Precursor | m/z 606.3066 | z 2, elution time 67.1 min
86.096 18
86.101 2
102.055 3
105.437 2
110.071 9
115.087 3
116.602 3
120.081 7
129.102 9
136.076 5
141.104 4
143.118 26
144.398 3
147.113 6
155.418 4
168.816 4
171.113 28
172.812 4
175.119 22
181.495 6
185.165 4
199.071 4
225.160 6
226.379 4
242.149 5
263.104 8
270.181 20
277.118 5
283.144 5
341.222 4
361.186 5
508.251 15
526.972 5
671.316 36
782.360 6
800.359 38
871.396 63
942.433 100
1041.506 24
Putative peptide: GLVAAEYFADR
Match probability: 99%
Elemental formula: C55H82N14O17
Mass error: +0.3 ppm
Protein match: Protein kinase domain-containing protein (TGME49_245580, S8ERI8)
Position in protein: 1217-1227
Species: Toxoplasma gondii
Precursor neutral mass: 1210.599 Da
Matched peaks:
86.096 18 imm(L/I)
86.101 2 unassigned
102.055 3 imm(E)
105.437 2 unassigned
110.071 9 unassigned
115.087 3 unassigned
116.602 3 unassigned
120.081 7 imm(F)
129.102 9 unassigned
136.076 5 imm(Y)
141.104 4 unassigned
143.118 26 a2
144.398 3 unassigned
147.113 6 unassigned
155.418 4 unassigned
168.816 4 unassigned
171.113 28 b2
172.812 4 unassigned
175.119 22 y1
181.495 6 unassigned
185.165 4 unassigned
199.071 4 unassigned
225.160 6 unassigned
226.379 4 unassigned
242.149 5 internal VAA
263.104 8 unassigned
270.181 20 b3
277.118 5 unassigned
283.144 5 unassigned
341.222 4 b4
361.186 5 y3
508.251 15 y4
526.972 5 unassigned
671.316 36 y5
782.360 6 unassigned
800.359 38 y6
871.396 63 y7
942.433 100 y8
1041.506 24 y9

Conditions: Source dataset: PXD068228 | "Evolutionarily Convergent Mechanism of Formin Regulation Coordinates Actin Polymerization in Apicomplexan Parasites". Species of origin: Toxoplasma gondii ME49. Sample conditions: strain: ME49; extract: in-gel tryptic digest. The proteins had been digested by trypsin. Instrument = Orbitrap Eclipse.